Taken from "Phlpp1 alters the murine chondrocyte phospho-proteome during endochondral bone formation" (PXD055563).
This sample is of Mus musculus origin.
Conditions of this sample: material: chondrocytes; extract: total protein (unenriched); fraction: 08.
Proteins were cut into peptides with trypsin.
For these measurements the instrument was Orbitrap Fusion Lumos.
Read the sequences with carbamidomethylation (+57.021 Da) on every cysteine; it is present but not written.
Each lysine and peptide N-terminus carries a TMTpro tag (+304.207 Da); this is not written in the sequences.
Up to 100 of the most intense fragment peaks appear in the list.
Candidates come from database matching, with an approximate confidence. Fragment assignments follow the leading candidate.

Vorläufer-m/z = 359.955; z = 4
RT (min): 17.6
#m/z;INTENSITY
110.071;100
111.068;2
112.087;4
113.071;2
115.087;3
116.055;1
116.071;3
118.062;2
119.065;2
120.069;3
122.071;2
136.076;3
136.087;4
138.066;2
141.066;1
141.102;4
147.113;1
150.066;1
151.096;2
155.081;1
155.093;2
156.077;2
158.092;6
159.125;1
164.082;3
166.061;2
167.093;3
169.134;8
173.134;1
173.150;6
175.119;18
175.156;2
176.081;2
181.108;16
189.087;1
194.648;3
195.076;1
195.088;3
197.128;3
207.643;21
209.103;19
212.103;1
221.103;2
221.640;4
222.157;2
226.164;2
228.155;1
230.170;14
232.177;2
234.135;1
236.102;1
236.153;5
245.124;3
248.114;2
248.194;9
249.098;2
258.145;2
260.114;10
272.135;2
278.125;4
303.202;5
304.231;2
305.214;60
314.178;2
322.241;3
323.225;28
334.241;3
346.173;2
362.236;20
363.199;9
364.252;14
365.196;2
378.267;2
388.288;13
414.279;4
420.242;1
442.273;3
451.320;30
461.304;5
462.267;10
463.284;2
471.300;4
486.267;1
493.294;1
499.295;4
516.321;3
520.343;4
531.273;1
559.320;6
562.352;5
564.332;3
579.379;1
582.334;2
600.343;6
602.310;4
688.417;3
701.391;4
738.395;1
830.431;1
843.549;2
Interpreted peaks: 451.320 = y(1) +K | 226.164 = y(1)^2+ | 579.379 = y(2) +Q | 442.273 = b(1) +H | 221.640 = b(1)^2+ | 600.343 = b(3) +AS | 365.196 = b(4)^2+ +E | 562.352 = y(2)-NH3 | 582.334 = b(3)-H2O | 414.279 = a(1) | 110.071 = imm. H | 305.214 = whole tag
Top candidate: HASEEQK
Probability: 0.90
Calculated mass: 1435.7916 Da | Bond coverage: 5 of 6 | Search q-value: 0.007 | From protein: Short/branched chain specific acyl-CoA dehydrogenase, mitochondrial (Acadsb, Q9DBL1) | Protein positions: 153-159 | Organism: Mus musculus